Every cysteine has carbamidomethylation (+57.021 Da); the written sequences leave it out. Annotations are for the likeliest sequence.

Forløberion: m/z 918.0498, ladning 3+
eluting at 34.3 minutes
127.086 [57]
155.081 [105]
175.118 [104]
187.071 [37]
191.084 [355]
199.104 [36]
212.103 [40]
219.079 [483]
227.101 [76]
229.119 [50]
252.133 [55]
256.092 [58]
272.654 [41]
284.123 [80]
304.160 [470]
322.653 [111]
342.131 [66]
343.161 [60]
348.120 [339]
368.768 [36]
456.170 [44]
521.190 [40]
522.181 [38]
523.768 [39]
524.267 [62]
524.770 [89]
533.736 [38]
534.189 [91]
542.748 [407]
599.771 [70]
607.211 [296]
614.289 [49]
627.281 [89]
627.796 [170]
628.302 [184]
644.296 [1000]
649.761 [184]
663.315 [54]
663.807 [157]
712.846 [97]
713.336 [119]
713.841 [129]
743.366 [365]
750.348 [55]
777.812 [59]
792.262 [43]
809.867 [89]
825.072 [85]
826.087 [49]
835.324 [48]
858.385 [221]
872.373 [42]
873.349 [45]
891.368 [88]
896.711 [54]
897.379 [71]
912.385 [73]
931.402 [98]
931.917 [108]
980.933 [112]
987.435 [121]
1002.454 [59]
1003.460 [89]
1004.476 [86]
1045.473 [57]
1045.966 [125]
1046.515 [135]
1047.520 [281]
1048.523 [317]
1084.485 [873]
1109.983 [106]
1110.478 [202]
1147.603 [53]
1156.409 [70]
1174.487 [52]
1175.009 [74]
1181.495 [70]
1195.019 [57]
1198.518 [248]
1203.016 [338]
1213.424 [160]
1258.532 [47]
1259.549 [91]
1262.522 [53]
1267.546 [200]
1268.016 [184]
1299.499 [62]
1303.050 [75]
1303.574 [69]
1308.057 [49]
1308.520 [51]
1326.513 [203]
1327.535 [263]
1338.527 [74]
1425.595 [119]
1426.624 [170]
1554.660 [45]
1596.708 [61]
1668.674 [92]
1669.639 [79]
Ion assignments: 155.081 -> b2-CH4SO, 175.118 -> y1, 187.071 -> EG internal, 191.084 -> a2, 212.103 -> NP internal, 219.079 -> b2, 227.101 -> PE internal, 229.119 -> EV internal, 284.123 -> b3-CH4SO, 304.160 -> y2, 322.653 -> y5^2+, 342.131 -> PED internal, 343.161 -> VEN internal, 348.120 -> b3, 456.170 -> NPED internal, 533.736 -> y9-H2O^2+, 534.189 -> b5, 542.748 -> y9^2+, 599.771 -> y10^2+, 627.281 -> y5-NH3, 644.296 -> y5, 743.366 -> y6, 792.262 -> b7, 858.385 -> y7, 912.385 -> precursor-NH3^3+, 931.402 -> y16^2+, 980.933 -> y17^2+, 987.435 -> y8, 1045.473 -> y18^2+, 1045.966 -> y18^2+ isotope, 1084.485 -> y9, 1109.983 -> y19^2+, 1110.478 -> y19^2+ isotope, 1156.409 -> b10, 1174.487 -> y20^2+, 1181.495 -> y10-NH3, 1198.518 -> y10, 1203.016 -> y21^2+, 1213.424 -> b11, 1258.532 -> y22-H2O^2+, 1267.546 -> y22^2+, 1303.050 -> y23^2+, 1308.520 -> b12-H2O, 1326.513 -> b12, 1425.595 -> b13, 1426.624 -> y12, 1668.674 -> b15
Possible peptides: {"M[Oxidation]AEGEEEVQDGIVENPEDVPQDER + a sodium ion in place of a proton (+21.982 Da) (site open)": 0.90}
From protein: Tetratricopeptide SHNi-TPR domain-containing protein (nasp-2, O17687)
Position in protein: 210-233
Taxon: Caenorhabditis elegans

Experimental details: Organism of origin: Caenorhabditis elegans. Sample details: material: embryos; treatment: heat stress (26 °C); extract: GFP-Trap immunoprecipitation. Protease for the digest: trypsin. Instrument used: Orbitrap Exploris 480. Fragmentation used: HCD.